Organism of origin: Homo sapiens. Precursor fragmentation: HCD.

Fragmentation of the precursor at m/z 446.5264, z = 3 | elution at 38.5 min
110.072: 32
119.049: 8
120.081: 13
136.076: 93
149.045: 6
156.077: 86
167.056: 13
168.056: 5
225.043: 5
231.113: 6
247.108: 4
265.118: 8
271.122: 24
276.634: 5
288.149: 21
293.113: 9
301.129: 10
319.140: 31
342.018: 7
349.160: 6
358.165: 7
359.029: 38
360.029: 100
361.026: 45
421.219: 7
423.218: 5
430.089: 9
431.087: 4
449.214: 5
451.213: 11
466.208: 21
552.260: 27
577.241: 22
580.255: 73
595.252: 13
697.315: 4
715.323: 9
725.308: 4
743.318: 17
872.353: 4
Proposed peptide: MRYEYEFYH
Conf.: very high, 99%
Formula: C63H80N14O17S; Calculated mass: 1336.5547 Da; Mass error: +2.0 ppm; Explained intensity: 66%; From protein: Uronyl 2-sulfotransferase (UST, Q9Y2C2); Protein positions: 341-349; Taxon: Homo sapiens; Observed mass: 1336.557 Da
Peak labels: 136.076 [imm Y]; 156.077 [y1]; 580.255 [b4]; 110.072 [imm H]; 319.140 [y2]; 552.260 [a4]; 271.122 [b2-NH3]; 577.241 [y4-H2O]; 466.208 [y3]; 288.149 [b2]; 743.318 [b5]; 120.081 [imm F]; 595.252 [y4]; 451.213 [b3]; 301.129 [y2-H2O]; 715.323 [a5]; 293.113 [int YE]; 265.118 [int YE-CO]; 423.218 [a3]; 449.214 [int RYE]; 725.308 [b5-H2O]; 872.353 [b6]